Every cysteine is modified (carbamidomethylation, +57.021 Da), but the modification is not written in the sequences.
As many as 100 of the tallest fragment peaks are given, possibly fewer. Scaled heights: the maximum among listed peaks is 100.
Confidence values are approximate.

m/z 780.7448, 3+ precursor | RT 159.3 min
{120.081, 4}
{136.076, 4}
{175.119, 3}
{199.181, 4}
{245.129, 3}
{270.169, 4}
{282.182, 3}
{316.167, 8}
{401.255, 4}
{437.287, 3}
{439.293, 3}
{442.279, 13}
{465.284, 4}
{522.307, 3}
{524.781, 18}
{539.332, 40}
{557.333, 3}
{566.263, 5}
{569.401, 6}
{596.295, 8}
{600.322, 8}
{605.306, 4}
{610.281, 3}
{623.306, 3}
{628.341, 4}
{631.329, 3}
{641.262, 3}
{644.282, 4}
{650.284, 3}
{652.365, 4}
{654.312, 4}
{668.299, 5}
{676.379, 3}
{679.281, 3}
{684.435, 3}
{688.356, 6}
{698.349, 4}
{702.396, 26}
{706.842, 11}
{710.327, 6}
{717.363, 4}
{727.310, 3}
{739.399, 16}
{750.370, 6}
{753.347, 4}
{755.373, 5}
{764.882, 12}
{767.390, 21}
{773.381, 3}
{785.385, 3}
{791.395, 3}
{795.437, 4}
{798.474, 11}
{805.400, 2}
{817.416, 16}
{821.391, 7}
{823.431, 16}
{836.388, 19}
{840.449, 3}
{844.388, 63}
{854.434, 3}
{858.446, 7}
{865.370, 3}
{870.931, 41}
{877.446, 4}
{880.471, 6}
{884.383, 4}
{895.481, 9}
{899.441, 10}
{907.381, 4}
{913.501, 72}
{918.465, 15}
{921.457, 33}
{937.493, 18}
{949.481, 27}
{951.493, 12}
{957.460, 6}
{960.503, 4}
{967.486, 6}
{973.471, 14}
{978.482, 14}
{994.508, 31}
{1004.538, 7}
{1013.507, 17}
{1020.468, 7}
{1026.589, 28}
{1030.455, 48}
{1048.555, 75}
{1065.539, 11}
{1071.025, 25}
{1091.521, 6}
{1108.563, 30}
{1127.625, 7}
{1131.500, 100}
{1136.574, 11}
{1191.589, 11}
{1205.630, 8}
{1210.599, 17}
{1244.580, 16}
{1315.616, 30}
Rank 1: GHLESGSPALVMLPPVGGPAGPGSR
Confidence: probable, 90%
Next best: none in contention
Chemical formula: C102H166N30O31S | Intensity explained: 15% | Cleavages seen: 10 of 24 | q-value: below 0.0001 | From protein: Uncharacterized protein (BN1205_066845, V4ZF62) | Location: 645-669 | Neutral mass: 2339.213 Da | Stretches of unproven order: G1-G6, P8-A9, M12-P14, G18-S24
Fragment annotation: {"y1": 175.119, "y2-NH3": 245.129, "b11^2+": 524.781, "b7-H2O": 650.284, "b7": 668.299, "y8": 698.349, "y9": 755.373, "b9": 836.388, "y10": 854.434, "y19^2+": 880.471, "b10": 949.481, "y11": 951.493, "b11": 1048.555}

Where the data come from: Species in the dataset: Homo sapiens and Toxoplasma gondii RH. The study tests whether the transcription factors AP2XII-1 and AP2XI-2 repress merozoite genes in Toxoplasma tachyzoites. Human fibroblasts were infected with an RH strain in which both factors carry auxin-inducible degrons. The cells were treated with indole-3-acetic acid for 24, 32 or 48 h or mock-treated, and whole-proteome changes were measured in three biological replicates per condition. Conditions of this sample: strain: RH AP2XII-1 mAID / AP2XI-2 mAID; material: infected human foreskin fibroblast cells; genotype: AP2XII-1 and AP2XI-2 conditional double knockdown (auxin-inducible degron); treatment: indole-3-acetic acid (AP2 depletion); time: 48 h; medium: DMEM with 10% fetal bovine serum. Proteolysis: trypsin. Run on Q Exactive HF.